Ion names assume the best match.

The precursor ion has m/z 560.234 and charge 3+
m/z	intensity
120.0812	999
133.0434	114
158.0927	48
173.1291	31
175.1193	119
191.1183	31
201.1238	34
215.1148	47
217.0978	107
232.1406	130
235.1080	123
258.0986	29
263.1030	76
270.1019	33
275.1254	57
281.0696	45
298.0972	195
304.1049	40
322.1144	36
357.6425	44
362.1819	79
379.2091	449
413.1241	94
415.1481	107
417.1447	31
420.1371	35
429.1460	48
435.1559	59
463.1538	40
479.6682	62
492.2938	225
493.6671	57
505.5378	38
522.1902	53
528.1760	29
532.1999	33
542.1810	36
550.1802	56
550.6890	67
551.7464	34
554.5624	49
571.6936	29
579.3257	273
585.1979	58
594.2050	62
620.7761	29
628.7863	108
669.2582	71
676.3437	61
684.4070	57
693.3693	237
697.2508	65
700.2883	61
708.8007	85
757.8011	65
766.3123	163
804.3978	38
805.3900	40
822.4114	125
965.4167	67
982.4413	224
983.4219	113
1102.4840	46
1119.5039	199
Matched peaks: {"175.1193": "y1 +R", "232.1406": "y2 +G", "379.2091": "y3 +F", "492.2938": "y4 +L", "579.3257": "y5 +S", "693.3693": "y6 +N", "822.4114": "y7 +E", "982.4413": "y8 +C[Carbamidomethyl]", "1119.5039": "y9 +H", "628.7863": "y10++ +H", "708.8007": "y11++ +C[Carbamidomethyl]", "766.3123": "y12++ +D", "263.1030": "b2 +FD", "697.2508": "b5 +C[Carbamidomethyl]HH", "429.1460": "b6++ +C[Carbamidomethyl]", "493.6671": "b7++ +E", "550.6890": "b8++ +N", "594.2050": "b9++ +S", "158.0927": "y1-NH3", "215.1148": "y2-NH3", "362.1819": "y3-NH3", "676.3437": "y6-NH3", "804.3978": "y7-H2O", "805.3900": "y7-NH3", "965.4167": "y8-NH3", "1102.4840": "y9-NH3", "551.7464": "y9-NH3++", "700.2883": "y11-NH3++", "757.8011": "y12-NH3++", "542.1810": "b4-H2O", "420.1371": "b6-H2O++", "585.1979": "b9-H2O++", "235.1080": "a2", "669.2582": "a5", "554.5624": "parent-NH3+++", "173.1291": "int(SL-CO)", "201.1238": "int(SL)", "270.1019": "int(C[Carbamidomethyl]H-CO)", "275.1254": "int(HH)", "298.0972": "int(C[Carbamidomethyl]H)", "413.1241": "int(DC[Carbamidomethyl]H)", "435.1559": "int(C[Carbamidomethyl]HH)", "550.1802": "int(DC[Carbamidomethyl]HH)", "120.0812": "Imm-F", "133.0434": "Imm-C(cam)"}
Top candidate: FDC[Carbamidomethyl]HHC[Carbamidomethyl]ENSLFGR
ID confidence: 0.99
Close rivals: none found
Chemical formula: C70H99N23O22S2
Explained intensity: 85%
Cleavages seen: 12 of 12
Observed mass: 1677.680 Da

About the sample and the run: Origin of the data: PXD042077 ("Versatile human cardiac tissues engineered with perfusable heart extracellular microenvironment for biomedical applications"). Species sampled: Sus scrofa domesticus. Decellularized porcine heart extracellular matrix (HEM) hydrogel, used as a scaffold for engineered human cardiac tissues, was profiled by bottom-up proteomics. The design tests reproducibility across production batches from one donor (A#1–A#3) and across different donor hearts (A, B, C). The sample: material: decellularized heart extracellular matrix hydrogel. The peptides result from digestion with trypsin. MS/MS on Q Exactive HF, fragmentation by HCD.